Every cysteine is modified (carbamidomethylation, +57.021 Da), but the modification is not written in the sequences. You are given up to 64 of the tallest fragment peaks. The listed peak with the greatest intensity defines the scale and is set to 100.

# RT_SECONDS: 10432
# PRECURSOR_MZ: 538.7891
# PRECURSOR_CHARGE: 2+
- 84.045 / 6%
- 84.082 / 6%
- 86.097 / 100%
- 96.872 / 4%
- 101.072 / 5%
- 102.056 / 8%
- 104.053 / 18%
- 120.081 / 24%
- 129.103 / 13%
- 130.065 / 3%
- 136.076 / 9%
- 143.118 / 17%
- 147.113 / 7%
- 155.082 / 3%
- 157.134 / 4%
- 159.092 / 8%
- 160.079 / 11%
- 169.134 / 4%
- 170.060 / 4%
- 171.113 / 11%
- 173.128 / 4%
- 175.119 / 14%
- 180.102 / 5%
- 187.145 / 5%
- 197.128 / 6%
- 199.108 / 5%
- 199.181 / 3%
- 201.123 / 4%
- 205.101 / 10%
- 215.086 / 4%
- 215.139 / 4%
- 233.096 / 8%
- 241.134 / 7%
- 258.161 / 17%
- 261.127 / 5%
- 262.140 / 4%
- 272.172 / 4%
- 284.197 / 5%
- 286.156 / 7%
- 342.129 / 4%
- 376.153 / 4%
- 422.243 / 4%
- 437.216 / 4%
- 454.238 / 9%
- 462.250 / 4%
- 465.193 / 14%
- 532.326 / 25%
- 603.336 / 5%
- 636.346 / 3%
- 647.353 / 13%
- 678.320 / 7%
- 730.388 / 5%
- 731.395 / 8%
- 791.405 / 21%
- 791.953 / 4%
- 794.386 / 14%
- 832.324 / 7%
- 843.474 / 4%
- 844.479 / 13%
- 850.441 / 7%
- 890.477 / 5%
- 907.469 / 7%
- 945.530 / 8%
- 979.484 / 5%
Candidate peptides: {"MTLQDLIDK": "confident, 99%"}
Modified residues: none | Monoisotopic mass: 1075.5583 Da | Error: +4.9 ppm | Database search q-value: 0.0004 | Observed mass: 1075.564 Da
Peak labels: y1 147.113; y2 262.140; y5 603.336; y6 731.395; y7 844.479; y8 945.530; b2 233.096; y1-H2O 129.103; b2-H2O 215.086; a2 205.101; imm. Q-NH3 84.045; imm. K-NH3 84.082; imm. L/I 86.097; imm. Q 101.072; imm. M 104.053
Probably mixed in: WVITDWTR, 2+, precursor 538.78. Ions: y1 175.119; b2 286.156; y3 462.250; y5 678.320; y6 791.405; y7 890.477

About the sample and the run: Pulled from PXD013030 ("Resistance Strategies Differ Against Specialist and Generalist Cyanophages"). The sample: organism: Synechococcus; treatment: cyanophage infection. The digesting enzyme was trypsin. The instrument in this experiment was Q Exactive; ions were fragmented by HCD.